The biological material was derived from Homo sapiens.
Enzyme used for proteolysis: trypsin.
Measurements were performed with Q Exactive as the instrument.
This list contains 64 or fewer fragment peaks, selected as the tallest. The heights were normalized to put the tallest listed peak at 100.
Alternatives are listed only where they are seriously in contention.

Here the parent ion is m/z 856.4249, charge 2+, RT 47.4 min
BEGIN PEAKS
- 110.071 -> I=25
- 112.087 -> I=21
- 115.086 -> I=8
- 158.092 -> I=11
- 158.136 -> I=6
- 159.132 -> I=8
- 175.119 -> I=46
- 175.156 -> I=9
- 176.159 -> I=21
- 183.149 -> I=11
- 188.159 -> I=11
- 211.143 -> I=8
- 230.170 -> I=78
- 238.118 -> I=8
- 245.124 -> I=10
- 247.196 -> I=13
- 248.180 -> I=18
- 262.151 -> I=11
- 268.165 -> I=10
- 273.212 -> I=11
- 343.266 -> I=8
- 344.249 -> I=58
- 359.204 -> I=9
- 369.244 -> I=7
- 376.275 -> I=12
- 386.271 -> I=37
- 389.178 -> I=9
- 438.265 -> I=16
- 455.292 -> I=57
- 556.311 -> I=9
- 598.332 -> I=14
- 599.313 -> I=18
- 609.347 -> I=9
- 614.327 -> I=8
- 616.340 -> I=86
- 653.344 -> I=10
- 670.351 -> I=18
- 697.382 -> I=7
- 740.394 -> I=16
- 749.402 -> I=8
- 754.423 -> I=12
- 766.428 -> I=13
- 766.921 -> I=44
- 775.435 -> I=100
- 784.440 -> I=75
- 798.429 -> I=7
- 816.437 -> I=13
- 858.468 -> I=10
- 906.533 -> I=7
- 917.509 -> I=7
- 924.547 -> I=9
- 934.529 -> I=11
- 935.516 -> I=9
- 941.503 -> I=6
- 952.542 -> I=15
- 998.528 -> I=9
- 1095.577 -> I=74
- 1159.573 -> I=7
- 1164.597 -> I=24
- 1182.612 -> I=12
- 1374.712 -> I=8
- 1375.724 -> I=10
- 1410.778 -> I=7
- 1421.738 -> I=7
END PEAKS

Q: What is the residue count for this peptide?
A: Peptide length = 13 residues.

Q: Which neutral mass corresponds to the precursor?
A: Neutral mass: 1710.835 Da; formula: (m/z − 1.00728) × 2.

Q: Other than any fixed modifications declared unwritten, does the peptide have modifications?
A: Yes, it bears a TMT 6/10/11-plex tag on the N-terminus, phosphorylation on S2 and oxidation on M5.

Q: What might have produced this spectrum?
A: [TMT6plex]-RS[Phospho]PGM[Oxidation]LEPLGSSR (99%)

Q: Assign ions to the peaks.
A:
112.087 → immonium R-NH3
158.092 → y1-NH3
175.119 → y1
230.170 → intact tag
245.124 → y2-NH3
262.151 → y2
268.165 → int(PLG)
386.271 → b1
389.178 → y4-NH3
455.292 → b2-H3PO4
598.332 → y6-H2O
599.313 → y6-NH3
616.340 → y6
858.468 → y8
941.503 → y9-CH4SO
998.528 → b7-H3PO4
1095.577 → b8-H3PO4
1159.573 → y11